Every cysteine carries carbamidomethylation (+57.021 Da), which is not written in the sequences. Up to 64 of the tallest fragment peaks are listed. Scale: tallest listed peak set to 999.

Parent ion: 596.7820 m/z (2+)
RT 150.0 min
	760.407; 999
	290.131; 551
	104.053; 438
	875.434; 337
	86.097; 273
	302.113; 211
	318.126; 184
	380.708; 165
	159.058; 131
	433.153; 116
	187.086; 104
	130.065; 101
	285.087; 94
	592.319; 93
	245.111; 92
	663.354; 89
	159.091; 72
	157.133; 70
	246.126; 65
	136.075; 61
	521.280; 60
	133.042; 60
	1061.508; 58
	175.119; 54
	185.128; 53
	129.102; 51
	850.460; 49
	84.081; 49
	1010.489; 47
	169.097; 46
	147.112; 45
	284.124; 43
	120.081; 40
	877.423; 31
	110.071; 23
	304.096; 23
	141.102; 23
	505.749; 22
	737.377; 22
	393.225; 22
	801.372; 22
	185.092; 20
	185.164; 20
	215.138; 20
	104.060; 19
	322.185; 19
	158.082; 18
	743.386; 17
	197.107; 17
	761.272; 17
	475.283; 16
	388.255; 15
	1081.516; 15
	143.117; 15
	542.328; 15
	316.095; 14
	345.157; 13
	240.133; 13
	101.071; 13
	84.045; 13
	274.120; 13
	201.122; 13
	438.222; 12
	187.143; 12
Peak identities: 175.119: y1, 322.185: y2, 393.225: y3, 521.280: y4, 592.319: y5, 663.354: y6, 760.407: y7, 380.708: y7++, 875.434: y8, 438.222: y8++, 1061.508: y9, 318.126: b2, 433.153: b3, 743.386: y7-NH3, 290.131: a2, 141.102: int PA-CO, 169.097: int PA, 240.133: int PAA, 274.120: int WD-CO, 284.124: int DPA, 302.113: int WD, 84.045: imm(Q-NH3), 101.071: imm(Q), 104.053: imm(M), 120.081: imm(F), 159.091: imm(W)
Assignment: MWDPAAQAFR
Estimated probability: 99%
Mods: none
Elemental formula: C54H77N15O14S
Calculated monoisotopic mass: 1191.5495 Da
Error: -0.1 ppm
Bond coverage: 9 of 9
Protein match: DNA (cytosine-5)-methyltransferase 1 (DNMT1, P26358)
Position in protein: 1169-1178

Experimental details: Organism of origin: Homo sapiens. Conditions of this sample: strain: K562; treatment: none (nuclear proteome); extract: nuclear extract, FASP digest; method: label-free, SAX fractionation; fraction: SAX pH 8. Ion dissociation was performed by HCD.